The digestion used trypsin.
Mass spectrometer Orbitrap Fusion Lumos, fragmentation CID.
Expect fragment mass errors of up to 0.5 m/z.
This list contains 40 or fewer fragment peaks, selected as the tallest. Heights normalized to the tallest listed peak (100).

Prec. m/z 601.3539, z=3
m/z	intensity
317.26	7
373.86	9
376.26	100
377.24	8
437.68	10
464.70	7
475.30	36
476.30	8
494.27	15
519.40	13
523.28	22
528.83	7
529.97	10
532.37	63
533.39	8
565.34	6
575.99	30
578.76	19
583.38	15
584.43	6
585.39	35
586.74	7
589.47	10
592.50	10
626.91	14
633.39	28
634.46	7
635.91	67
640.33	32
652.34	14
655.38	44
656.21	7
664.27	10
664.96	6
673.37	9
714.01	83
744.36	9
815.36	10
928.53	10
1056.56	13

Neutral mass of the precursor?
The value is 1801.040 Da, the product of (m/z − 1.00728) and 3.

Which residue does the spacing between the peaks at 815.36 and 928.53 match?
They sit 113.17 apart, and that matches leucine or isoleucine (L/I) (residue mass 113.08).

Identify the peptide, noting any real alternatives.
TLTDELAALQITGVK(+229.16)
How sure: very high, 99%
Other contenders: none found

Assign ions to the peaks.
| m/z | ion |
|---|---|
| 317.26 | y4++ |
| 373.86 | y5++ |
| 376.26 | y1 |
| 377.24 | y1 iso1 |
| 437.68 | y6++ |
| 464.70 | b9++ |
| 475.30 | y2 |
| 476.30 | y2 iso1 |
| 494.27 | y7++ |
| 528.83 | b10++ |
| 529.97 | y8++ |
| 532.37 | y3 |
| 533.39 | y3 iso1 |
| 565.34 | y9++ |
| 585.39 | b11++ |
| 626.91 | b12-H2O++ |
| 633.39 | y4 |
| 634.46 | y4 iso1 |
| 635.91 | b12++ |
| 655.38 | b13-H2O++ or b6-H2O |
| 664.27 | b13++ |
| 673.37 | b6 |
| 714.01 | b14++ |
| 744.36 | b7 |
| 815.36 | b8 |
| 928.53 | b9 |
| 1056.56 | b10 |

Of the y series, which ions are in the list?
y1, y2, y3, y4, y5, y6, y7, y8 and y9.